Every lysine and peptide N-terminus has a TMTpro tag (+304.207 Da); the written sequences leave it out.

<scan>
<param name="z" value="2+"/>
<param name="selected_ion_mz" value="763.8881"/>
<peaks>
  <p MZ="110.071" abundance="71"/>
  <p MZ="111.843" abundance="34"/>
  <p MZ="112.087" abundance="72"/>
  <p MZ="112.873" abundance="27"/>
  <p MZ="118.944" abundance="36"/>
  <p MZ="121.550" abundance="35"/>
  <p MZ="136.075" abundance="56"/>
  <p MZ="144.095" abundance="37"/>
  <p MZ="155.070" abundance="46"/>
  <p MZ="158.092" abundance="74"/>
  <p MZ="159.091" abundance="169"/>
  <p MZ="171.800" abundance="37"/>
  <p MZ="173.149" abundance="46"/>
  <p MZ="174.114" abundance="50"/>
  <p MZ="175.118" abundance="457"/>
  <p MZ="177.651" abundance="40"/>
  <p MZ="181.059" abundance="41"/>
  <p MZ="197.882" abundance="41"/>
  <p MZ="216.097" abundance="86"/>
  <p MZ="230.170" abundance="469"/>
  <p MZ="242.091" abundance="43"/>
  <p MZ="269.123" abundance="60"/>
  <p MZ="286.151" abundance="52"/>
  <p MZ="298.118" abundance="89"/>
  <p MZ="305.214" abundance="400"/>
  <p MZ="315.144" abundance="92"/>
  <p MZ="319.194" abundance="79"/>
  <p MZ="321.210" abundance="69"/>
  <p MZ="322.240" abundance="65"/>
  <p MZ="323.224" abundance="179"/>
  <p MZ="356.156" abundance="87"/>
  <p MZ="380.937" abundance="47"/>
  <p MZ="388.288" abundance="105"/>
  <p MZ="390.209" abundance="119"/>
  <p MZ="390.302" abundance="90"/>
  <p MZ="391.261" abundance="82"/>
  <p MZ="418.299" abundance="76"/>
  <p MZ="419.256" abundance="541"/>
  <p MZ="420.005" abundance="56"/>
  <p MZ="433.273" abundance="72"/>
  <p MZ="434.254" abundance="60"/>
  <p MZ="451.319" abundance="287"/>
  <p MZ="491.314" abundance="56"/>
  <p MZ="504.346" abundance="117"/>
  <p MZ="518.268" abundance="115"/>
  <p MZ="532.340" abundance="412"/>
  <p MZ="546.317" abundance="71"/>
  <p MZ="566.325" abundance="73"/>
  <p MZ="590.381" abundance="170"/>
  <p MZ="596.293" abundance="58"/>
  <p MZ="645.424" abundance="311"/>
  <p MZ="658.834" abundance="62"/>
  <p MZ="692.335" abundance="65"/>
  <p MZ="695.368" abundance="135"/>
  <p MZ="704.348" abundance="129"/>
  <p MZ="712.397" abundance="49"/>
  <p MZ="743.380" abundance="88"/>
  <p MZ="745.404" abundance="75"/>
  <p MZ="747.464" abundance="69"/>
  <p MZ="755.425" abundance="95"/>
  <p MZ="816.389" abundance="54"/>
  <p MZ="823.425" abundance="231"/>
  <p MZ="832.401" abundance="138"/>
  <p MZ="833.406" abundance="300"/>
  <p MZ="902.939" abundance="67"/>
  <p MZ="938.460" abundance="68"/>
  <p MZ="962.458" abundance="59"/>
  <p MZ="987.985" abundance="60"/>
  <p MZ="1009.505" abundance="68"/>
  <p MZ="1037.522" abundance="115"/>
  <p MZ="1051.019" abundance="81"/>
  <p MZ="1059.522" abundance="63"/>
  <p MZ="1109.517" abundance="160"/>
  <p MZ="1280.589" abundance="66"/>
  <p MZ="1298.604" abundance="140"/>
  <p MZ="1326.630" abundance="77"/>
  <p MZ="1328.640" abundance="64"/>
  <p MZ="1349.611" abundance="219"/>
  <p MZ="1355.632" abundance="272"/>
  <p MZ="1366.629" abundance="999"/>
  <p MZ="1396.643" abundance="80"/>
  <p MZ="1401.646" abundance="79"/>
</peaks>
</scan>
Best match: NFEQWQSQR 99%
Molecular formula: C61[13C]7H100N18[15N]2O20
Precursor error: +1.2 ppm
Intensity explained: 28%
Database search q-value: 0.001
Species: Mus musculus
Measured neutral mass: 1525.762 Da
Order not shown by the fragments: S7-Q8
Ions assigned:
ion	m/z
b1	419.256
y1	175.118
tag ion	305.214
b4	823.425
imm W	159.091
y6	832.401
b3	695.368
y5	704.348
y3	390.209
y4	518.268
a1	391.261
y1-NH3	158.092
b2	566.325
imm R-NH3	112.087
b5	1009.505
y2-NH3	286.151

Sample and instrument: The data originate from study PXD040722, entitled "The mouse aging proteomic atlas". Material from Mus musculus was analysed. Sample details: strain: C57BL/6J; genotype: wild type; mixed in run: ages 6, 15, 24 and 30 months. Protein cleavage by trypsin. Data were collected on Orbitrap Fusion Lumos.